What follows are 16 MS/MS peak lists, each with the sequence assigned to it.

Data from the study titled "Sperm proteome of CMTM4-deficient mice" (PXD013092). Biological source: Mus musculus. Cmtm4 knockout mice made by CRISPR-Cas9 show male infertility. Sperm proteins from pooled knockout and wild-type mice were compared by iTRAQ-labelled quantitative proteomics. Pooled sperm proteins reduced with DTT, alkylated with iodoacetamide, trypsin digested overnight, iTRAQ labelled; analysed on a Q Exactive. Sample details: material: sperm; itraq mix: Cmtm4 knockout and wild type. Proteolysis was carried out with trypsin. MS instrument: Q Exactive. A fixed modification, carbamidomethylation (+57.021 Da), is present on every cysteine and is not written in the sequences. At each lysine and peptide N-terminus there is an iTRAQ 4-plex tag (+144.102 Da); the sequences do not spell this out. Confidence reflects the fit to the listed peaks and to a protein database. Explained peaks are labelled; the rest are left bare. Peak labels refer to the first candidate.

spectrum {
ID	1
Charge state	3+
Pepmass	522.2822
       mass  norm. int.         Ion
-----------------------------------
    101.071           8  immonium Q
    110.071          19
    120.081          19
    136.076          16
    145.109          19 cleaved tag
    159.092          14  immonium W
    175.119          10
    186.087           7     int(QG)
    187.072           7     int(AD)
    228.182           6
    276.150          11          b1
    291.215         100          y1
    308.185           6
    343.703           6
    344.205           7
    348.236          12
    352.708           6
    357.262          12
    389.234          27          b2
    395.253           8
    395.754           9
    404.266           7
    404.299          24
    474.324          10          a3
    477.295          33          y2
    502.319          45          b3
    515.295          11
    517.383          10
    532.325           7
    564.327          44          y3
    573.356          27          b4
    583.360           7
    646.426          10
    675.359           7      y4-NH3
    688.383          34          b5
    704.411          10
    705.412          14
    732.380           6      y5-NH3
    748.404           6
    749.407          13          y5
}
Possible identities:
1) MLLADQGQSWK | 99%
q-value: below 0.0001
Neutral mass: 1563.825 Da

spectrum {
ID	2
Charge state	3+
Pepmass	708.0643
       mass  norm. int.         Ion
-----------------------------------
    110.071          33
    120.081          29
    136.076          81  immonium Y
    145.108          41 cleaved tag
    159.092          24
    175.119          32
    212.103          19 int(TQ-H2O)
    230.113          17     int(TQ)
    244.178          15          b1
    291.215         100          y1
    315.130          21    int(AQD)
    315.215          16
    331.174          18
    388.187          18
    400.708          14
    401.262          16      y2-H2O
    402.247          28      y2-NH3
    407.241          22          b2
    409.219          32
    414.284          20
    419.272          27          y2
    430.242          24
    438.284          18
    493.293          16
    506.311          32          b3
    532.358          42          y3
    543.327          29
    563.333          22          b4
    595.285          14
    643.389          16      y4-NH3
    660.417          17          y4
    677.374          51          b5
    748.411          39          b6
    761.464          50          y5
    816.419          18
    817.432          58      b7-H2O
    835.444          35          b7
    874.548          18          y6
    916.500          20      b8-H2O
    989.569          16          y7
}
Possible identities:
1) VYVGNASVAQDITQLQK | 99%
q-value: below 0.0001
Neutral mass: 2121.171 Da

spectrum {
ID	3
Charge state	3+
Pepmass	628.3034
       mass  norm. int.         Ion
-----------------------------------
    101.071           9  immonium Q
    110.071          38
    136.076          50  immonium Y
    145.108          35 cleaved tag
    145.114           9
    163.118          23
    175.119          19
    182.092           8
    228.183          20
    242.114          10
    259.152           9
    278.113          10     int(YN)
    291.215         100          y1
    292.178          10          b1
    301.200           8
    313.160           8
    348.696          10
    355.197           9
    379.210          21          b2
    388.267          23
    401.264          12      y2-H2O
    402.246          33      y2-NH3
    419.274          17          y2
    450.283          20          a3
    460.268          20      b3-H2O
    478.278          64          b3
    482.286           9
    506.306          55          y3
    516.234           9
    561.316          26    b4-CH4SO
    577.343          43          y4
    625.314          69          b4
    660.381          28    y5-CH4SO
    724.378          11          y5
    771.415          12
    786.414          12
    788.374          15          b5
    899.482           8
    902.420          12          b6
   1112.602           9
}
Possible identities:
1) FSVM[+15.9949]YNEQM[+15.9949]ASQK | 99%
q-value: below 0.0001
Neutral mass: 1881.888 Da

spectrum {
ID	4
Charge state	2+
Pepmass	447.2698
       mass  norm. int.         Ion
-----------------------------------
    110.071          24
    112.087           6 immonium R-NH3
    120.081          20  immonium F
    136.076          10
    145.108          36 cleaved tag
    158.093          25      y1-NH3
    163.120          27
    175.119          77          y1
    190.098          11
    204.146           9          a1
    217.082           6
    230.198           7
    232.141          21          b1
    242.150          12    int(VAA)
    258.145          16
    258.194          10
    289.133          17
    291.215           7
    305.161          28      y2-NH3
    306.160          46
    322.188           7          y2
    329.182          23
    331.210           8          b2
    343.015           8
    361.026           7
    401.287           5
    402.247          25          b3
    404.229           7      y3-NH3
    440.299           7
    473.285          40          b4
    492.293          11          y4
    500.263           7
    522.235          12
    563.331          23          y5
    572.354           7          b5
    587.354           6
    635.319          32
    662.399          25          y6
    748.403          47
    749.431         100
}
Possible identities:
1) SVAAVFR | 99%
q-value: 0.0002
Neutral mass: 892.525 Da

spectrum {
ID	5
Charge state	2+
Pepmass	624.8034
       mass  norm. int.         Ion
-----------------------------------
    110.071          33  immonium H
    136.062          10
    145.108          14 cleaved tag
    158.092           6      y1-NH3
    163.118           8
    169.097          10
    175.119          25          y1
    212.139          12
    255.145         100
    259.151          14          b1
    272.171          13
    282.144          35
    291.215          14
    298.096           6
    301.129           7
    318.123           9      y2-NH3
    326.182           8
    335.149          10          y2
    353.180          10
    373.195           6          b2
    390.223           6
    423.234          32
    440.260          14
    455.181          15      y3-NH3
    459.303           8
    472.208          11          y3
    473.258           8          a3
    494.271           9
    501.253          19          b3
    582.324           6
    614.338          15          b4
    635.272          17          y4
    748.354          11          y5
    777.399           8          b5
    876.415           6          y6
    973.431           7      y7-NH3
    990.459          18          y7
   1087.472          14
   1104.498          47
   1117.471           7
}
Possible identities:
1) NNQLYHCR | 99%
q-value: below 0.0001
Neutral mass: 1247.592 Da

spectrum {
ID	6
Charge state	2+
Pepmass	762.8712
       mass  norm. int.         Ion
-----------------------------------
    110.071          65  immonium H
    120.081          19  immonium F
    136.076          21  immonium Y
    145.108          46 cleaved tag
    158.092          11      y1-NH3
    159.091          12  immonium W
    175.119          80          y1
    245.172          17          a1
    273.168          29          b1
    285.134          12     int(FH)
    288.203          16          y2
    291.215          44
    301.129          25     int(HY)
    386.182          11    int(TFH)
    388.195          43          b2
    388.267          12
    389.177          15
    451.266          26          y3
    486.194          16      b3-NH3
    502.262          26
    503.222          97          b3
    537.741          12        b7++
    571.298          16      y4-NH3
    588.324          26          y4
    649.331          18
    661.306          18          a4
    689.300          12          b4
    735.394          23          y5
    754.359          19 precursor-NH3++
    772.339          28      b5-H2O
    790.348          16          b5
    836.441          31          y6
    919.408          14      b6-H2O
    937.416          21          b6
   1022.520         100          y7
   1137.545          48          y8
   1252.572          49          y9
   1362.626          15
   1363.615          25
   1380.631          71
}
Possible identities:
1) QDDWTFHYLR | 99%
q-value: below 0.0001
Neutral mass: 1523.728 Da

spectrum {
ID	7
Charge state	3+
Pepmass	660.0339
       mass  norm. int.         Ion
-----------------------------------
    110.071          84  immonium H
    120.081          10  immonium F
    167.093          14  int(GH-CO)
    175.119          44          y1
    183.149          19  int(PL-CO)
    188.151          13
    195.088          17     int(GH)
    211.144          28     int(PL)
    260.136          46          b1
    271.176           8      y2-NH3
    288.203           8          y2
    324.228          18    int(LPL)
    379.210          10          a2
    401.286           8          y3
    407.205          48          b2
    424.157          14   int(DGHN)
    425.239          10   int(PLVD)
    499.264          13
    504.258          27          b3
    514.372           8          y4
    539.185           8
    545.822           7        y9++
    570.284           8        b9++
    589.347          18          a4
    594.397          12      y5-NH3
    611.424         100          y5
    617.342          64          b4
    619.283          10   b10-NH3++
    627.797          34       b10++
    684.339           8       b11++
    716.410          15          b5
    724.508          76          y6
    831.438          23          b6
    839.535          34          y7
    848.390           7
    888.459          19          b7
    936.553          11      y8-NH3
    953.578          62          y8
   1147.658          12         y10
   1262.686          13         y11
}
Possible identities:
1) DFPLVDGHNDLPLLLR | 99%
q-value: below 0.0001
Neutral mass: 1977.080 Da

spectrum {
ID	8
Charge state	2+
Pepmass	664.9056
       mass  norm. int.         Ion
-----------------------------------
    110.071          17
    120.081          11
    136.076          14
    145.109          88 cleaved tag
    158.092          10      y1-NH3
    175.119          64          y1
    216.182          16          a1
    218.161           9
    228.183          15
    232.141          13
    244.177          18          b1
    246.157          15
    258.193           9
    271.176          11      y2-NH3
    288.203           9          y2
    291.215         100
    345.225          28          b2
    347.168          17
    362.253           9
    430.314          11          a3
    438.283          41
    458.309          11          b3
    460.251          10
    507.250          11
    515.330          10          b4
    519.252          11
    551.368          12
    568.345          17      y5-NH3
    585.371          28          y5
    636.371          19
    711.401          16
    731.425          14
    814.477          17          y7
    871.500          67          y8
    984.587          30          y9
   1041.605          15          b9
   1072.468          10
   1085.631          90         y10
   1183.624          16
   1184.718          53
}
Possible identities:
1) VTLGTQPTVLR | 99%
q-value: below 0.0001
Neutral mass: 1327.797 Da

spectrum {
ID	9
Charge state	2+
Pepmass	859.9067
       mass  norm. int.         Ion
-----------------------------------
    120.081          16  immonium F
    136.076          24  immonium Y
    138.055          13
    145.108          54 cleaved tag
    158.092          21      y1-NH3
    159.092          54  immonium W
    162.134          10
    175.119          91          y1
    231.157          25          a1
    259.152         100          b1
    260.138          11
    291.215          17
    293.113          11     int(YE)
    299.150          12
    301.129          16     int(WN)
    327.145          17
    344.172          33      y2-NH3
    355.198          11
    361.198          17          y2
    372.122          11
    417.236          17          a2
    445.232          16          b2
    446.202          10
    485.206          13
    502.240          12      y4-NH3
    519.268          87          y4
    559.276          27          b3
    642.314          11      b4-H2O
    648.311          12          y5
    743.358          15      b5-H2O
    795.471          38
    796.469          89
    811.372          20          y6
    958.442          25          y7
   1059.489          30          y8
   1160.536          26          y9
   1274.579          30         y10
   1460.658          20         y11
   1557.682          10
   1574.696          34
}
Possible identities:
1) NWNTTFYEGTWR | 99%
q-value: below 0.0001
Neutral mass: 1717.799 Da

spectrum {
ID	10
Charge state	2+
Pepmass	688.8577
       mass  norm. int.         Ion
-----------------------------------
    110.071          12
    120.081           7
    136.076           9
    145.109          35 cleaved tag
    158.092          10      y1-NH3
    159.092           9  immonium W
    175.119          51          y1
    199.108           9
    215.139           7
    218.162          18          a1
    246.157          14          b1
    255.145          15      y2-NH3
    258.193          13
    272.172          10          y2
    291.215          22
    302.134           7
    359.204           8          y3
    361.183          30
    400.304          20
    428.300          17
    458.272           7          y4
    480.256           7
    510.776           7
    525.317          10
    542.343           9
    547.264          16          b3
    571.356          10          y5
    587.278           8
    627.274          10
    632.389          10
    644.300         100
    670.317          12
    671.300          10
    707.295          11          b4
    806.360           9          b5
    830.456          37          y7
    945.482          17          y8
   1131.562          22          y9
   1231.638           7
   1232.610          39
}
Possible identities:
1) TWDCVLVSPR | 99%
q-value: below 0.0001
Neutral mass: 1375.701 Da

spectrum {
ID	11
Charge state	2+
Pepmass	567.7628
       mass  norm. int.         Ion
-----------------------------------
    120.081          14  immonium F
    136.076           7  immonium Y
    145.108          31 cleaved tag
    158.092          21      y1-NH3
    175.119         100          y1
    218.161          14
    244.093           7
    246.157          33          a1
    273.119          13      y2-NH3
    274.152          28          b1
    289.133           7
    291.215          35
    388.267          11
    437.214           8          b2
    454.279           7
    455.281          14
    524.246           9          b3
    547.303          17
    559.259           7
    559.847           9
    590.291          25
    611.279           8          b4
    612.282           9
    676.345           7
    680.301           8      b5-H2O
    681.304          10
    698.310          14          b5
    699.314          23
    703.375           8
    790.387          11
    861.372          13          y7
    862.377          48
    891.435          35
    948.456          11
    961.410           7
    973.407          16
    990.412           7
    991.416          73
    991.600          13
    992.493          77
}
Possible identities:
1) EYSSSFDR | 99%
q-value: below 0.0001
Neutral mass: 1133.511 Da

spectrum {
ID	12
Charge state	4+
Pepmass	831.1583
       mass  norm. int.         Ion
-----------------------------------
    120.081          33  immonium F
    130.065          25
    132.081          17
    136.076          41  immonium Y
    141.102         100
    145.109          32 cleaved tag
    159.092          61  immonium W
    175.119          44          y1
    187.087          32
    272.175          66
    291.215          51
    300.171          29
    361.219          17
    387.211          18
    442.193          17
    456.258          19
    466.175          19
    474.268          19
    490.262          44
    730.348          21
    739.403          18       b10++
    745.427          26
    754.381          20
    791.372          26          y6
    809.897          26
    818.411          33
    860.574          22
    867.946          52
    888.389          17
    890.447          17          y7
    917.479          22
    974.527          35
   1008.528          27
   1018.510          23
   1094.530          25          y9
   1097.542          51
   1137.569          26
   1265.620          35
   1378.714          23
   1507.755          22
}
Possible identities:
1) LWYTVDKAPDAWDYSQGFVNEEMIR | 90%
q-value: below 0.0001
Neutral mass: 3320.604 Da

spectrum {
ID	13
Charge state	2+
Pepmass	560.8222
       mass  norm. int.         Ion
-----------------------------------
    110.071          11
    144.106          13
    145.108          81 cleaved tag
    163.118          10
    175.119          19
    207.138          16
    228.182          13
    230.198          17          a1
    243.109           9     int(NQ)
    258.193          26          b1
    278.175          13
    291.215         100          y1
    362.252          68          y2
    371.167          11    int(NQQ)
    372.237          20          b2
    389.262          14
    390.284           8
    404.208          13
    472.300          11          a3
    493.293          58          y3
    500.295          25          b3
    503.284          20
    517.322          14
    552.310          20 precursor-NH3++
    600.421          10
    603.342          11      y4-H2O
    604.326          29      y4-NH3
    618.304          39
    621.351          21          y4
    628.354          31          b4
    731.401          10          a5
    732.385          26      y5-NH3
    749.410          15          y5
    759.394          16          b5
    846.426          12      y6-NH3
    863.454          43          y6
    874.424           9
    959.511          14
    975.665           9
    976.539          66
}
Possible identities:
1) LNQQMAK | 99%
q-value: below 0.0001
Neutral mass: 1119.630 Da

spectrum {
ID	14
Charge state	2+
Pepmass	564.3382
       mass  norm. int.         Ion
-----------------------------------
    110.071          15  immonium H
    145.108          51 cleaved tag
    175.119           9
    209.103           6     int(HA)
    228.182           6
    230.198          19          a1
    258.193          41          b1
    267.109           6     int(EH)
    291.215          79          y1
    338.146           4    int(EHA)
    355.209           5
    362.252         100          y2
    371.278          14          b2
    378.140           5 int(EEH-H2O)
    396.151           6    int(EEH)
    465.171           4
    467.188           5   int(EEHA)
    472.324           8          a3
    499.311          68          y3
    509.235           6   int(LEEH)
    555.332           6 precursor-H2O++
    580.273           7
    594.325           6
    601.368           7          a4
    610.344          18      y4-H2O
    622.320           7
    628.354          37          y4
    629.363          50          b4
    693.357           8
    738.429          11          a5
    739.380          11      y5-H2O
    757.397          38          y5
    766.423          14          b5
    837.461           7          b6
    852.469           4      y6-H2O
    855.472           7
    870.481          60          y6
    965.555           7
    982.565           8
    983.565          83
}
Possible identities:
1) LLEEHAK | 99%
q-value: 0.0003
Neutral mass: 1126.662 Da

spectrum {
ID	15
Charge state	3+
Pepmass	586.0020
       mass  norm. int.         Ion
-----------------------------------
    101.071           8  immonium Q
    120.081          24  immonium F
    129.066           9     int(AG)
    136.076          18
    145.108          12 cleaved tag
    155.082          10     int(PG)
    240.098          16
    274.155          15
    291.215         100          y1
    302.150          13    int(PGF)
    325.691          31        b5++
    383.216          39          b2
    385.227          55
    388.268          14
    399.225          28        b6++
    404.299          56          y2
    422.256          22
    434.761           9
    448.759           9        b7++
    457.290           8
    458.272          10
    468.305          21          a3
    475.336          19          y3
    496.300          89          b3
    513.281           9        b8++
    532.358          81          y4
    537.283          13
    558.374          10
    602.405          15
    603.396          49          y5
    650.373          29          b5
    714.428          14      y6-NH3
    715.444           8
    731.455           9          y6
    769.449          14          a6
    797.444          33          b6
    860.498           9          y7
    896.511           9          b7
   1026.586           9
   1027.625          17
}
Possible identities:
1) THLPGFVEQAGALK | 99%
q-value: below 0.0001
Neutral mass: 1754.984 Da

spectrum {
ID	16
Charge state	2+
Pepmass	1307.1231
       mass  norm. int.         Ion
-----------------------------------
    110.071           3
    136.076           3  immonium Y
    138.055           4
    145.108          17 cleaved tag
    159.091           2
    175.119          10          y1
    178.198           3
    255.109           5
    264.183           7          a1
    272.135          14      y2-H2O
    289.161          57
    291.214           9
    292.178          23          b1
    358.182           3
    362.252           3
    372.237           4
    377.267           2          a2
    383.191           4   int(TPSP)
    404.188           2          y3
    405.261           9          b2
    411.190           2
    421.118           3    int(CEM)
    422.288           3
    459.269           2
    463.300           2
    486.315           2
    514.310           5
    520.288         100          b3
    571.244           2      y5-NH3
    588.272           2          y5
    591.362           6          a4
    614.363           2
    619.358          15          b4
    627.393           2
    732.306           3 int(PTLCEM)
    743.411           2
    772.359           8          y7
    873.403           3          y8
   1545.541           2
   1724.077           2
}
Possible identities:
1) FIDVPTLCEMLNYTPSPSNDR | 85%
2) FIDVPTLCEMLNYTPSPSDNR | 5%
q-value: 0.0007
Neutral mass: 2612.232 Da